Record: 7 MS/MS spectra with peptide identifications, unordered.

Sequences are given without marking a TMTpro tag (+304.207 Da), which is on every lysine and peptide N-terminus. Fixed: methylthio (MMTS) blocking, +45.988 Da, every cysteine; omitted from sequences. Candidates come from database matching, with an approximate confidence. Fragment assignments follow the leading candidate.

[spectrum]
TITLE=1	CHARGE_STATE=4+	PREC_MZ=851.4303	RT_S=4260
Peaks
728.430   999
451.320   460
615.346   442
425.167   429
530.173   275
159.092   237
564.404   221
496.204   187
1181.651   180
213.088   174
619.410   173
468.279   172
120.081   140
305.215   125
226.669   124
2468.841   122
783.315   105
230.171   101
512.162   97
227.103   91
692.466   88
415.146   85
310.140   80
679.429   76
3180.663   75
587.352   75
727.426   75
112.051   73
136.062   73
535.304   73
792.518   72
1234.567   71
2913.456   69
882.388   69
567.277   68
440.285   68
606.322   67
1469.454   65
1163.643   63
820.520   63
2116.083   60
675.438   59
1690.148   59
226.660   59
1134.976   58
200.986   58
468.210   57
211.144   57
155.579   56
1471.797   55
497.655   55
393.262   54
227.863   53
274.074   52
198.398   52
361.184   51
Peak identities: imm F = 120.08; int(LP) = 211.14; int(PD) = 213.09; tag ion = 305.22; int(PPD) = 310.14; int(PSDD) = 415.15; int(PPDD) = 425.17; a1 = 440.29; y1 = 451.32; b1 = 468.28; int(PPDDA) = 496.20; int(PSDDD) = 530.17; y2 = 564.40; a2 = 587.35; b2 = 615.35; y3-NH3 = 675.44; y3 = 692.47; b3 = 728.43; y7-H2O = 1163.64; y7 = 1181.65
Matches:
1) YFLPPDDAVPSDDDLGTVPDYNQLK (0.90)
Molecular formula: C142[13C]14H234N30[15N]4O50; Theoretical neutral mass: 3401.7164 Da; Error: -7.1 ppm; From protein: Host cell factor 1 (HCFC1, P51610); Protein's organism: Homo sapiens; Observed mass: 3401.692 Da; Stretches of unproven order: P4-V18, P19-N22

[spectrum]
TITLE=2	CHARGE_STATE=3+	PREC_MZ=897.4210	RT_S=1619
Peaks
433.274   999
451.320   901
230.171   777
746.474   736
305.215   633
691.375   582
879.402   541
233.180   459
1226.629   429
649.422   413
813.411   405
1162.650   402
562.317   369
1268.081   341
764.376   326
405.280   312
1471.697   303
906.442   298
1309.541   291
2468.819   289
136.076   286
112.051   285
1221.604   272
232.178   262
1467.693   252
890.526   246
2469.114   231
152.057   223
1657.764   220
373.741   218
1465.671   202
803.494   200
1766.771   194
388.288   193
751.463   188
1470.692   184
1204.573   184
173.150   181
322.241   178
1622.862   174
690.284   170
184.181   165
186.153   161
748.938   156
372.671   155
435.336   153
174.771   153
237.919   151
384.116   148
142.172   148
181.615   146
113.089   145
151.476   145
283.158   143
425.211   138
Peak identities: imm Y = 136.08; tag ion = 305.22; y4++ = 373.74; a1 = 405.28; b1 = 433.27; y1 = 451.32; b2 = 562.32; y3 = 649.42; y10++ = 691.38; y4 = 746.47; b4 = 764.38; y5 = 803.49; y12++ = 813.41; b5 = 879.40; y6 = 890.53; y14++ = 906.44; b9 = 1309.54
Matches:
1) QESDDADEDYGRDSGPPTK (0.99)
Molecular formula: C99[13C]14H174N26[15N]4O45; Theoretical neutral mass: 2689.2600 Da; Error: -7.0 ppm; From protein: Nuclear ubiquitous casein and cyclin-dependent kinase substrate 1 (NUCKS1, Q9H1E3); Protein's organism: Homo sapiens; Observed mass: 2689.241 Da; Stretches of unproven order: S3-D4, A6-D7, E8-D9, Y10-D13, P17-T18

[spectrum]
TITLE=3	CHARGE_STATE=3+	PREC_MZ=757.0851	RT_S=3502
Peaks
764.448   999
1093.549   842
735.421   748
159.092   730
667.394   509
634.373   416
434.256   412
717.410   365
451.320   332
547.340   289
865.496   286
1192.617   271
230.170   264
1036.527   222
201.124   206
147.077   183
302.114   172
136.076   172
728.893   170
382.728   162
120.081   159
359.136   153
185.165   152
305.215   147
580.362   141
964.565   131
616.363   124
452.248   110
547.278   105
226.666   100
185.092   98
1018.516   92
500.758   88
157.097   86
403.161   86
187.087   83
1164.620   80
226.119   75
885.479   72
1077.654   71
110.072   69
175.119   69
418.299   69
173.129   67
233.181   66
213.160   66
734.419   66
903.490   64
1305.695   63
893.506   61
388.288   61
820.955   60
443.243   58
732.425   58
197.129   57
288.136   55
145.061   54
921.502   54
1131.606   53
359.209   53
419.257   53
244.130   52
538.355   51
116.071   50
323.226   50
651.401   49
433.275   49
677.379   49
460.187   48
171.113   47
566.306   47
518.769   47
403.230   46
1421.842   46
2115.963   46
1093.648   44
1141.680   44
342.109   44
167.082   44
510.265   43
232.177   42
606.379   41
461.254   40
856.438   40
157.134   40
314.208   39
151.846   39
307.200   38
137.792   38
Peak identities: int(GV) = 157.10; imm W = 159.09; int(PS-H2O) = 167.08; int(IS-CO) = 173.13; int(PS) = 185.09; int(VI-CO) = 185.17; int(IS) = 201.12; int(VI) = 213.16; int(TW) = 288.14; int(WD) = 302.11; tag ion = 305.22; int(IVT) = 314.21; int(WDG) = 359.14; y4++ = 382.73; int(TWD) = 403.16; b1 = 434.26; y1 = 451.32; b2 = 547.34; y2 = 580.36; a3 = 606.38; b3-H2O = 616.36; b3 = 634.37; y3 = 667.39; b4-H2O = 717.41; b4 = 735.42; y4 = 764.45; y5 = 865.50; a5 = 893.51; b5-H2O = 903.49; b5 = 921.50; y6 = 964.57; b6-H2O = 1018.52; b6 = 1036.53; y7 = 1077.65; b7 = 1093.55; a8 = 1164.62; b8 = 1192.62; b9 = 1305.70
Matches:
1) EISTWDGVIVTPSEK (0.99)
Molecular formula: C90[13C]14H167N19[15N]4O32; Theoretical neutral mass: 2268.2499 Da; Error: -7.2 ppm; From protein: Interleukin enhancer-binding factor 2 (ILF2, Q12905); Protein's organism: Homo sapiens; Observed mass: 2268.233 Da; Stretches of unproven order: none

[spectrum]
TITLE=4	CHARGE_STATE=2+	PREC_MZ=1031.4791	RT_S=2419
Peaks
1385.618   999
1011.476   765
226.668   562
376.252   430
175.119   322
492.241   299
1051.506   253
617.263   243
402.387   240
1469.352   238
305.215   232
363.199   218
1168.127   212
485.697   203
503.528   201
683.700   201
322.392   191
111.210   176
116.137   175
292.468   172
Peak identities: y1 = 175.12; tag ion = 305.22; y3 = 363.20; b1 = 376.25; y4 = 492.24; y8 = 1011.48; b7 = 1051.51; y12 = 1385.62
Matches:
1) AWDGTTDYQVEETSR (0.90)
Molecular formula: C82[13C]7H133N21[15N]2O33; Theoretical neutral mass: 2060.9612 Da; Error: -8.5 ppm; From protein: 17S U2 SnRNP complex component HTATSF1 (HTATSF1, O43719); Protein's organism: Homo sapiens; Observed mass: 2060.944 Da; Stretches of unproven order: W2-D3, G4-D7, Y8-E11, T13-S14

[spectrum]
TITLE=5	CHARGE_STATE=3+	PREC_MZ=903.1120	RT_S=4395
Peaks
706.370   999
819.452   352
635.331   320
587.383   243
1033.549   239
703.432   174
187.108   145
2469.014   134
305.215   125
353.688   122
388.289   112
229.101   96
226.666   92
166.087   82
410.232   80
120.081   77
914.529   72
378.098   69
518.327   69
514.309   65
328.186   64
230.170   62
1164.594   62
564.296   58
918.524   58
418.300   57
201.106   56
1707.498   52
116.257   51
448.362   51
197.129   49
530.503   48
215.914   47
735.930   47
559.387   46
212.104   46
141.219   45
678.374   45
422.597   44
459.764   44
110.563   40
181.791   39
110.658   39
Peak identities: imm F = 120.08; y1 = 166.09; int(VP) = 197.13; int(PM-CO) = 201.11; int(PM) = 229.10; tag ion = 305.22; int(IVD) = 328.19; int(PMC) = 378.10; b3 = 564.30; int(PGK) = 587.38; b4 = 635.33; a5 = 678.37; b5 = 706.37; b6 = 819.45; b7 = 918.52; b8 = 1033.55; b9 = 1164.59
Matches:
1) SGDAAIVDMVPGKPMCVESF (0.90)
Molecular formula: C105[13C]14H193N23[15N]4O35S4; Theoretical neutral mass: 2706.3386 Da; Error: -9.0 ppm; Observed mass: 2706.314 Da; Stretches of unproven order: S1-D3, V10-S19

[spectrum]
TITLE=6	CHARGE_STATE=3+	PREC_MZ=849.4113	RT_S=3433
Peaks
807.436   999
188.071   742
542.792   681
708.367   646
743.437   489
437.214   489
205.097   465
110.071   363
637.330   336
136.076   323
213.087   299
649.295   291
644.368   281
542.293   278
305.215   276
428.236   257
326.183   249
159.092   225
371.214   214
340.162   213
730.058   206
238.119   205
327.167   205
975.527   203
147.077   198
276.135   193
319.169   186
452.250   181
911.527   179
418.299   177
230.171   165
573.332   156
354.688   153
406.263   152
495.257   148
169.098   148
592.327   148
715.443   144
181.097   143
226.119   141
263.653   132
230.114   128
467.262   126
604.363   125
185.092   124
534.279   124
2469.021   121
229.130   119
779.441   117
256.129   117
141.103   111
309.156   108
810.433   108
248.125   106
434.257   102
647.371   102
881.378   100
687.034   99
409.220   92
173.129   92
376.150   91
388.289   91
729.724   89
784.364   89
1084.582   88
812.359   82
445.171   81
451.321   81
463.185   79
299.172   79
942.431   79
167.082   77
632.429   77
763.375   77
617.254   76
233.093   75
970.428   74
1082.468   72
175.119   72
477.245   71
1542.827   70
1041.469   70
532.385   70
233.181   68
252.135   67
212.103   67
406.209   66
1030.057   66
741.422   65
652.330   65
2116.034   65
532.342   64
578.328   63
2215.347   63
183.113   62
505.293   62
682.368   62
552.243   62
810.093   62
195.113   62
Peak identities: imm Y = 136.08; imm W = 159.09; y1 = 205.10; int(PGG) = 212.10; int(GAP) = 226.12; int(TGA) = 230.11; int(PTG-H2O) = 238.12; int(PPG) = 252.14; int(PTG) = 256.13; y2 = 276.14; int(QAV) = 299.17; tag ion = 305.22; int(PPGG) = 309.16; int(APTG) = 327.17; int(PGGQ) = 340.16; int(PDY) = 376.15; int(PPGGQ) = 437.21; b1 = 452.25; int(PDYS) = 463.19; int(PAPTGA) = 495.26; int(PGGQPD) = 552.24; b3-CH4SO = 573.33; b3 = 637.33; b4-CH4SO = 644.37; b4 = 708.37; b5-CH4SO = 743.44; a5 = 779.44; b5 = 807.44; b7-CH4SO = 911.53; b7 = 975.53
Matches:
1) M[+15.9949]GQAVPAPTGAPPGGQPDYSAAW (0.90)
Molecular formula: C107[13C]7H169N27[15N]2O35S; Theoretical neutral mass: 2545.2232 Da; Error: -4.4 ppm; From protein: Far upstream element-binding protein 1 (FUBP1, Q96AE4); Protein's organism: Homo sapiens; Observed mass: 2545.212 Da; Stretches of unproven order: G2-Q3, P6-A7, P8-A21

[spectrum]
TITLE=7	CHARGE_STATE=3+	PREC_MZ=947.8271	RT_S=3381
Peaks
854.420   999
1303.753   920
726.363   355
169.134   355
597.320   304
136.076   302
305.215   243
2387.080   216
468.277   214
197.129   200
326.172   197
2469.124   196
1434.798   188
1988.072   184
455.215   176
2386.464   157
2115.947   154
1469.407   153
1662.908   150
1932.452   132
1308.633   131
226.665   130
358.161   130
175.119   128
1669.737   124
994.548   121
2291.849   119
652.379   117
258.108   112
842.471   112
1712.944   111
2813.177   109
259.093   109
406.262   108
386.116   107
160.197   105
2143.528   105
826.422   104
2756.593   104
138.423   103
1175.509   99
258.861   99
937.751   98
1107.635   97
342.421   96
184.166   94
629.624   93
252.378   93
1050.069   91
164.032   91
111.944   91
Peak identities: imm Y = 136.08; int(PV-CO) = 169.13; y1 = 175.12; int(PV) = 197.13; int(EQ) = 258.11; int(EE) = 259.09; tag ion = 305.22; int(PVE) = 326.17; int(VEE) = 358.16; int(PVEE) = 455.22; b1 = 468.28; b2 = 597.32; y8++ = 652.38; b3 = 726.36; a4 = 826.42; b4 = 854.42; y5 = 994.55; y6 = 1107.64; y8 = 1303.75; b8 = 1308.63; y9 = 1434.80; y11 = 1662.91; y14 = 1988.07
Matches:
1) YEEQPVEEVMPVLEEKER (0.99)
Molecular formula: C113[13C]14H203N25[15N]4O41S; Theoretical neutral mass: 2840.4763 Da; Error: -5.9 ppm; From protein: Staphylococcal nuclease domain-containing protein 1 (SND1, Q7KZF4); Protein's organism: Homo sapiens; Observed mass: 2840.459 Da; Stretches of unproven order: P5-E7, P11-V12, E14-E17

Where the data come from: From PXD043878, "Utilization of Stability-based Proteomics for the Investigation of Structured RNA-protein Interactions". The sample is from Homo sapiens. Recorded for this sample: strain: LNCaP; material: nuclear lysate. Proteolysis was carried out with trypsin. For these measurements the instrument was Orbitrap Exploris 480 and fragmentation was done by HCD.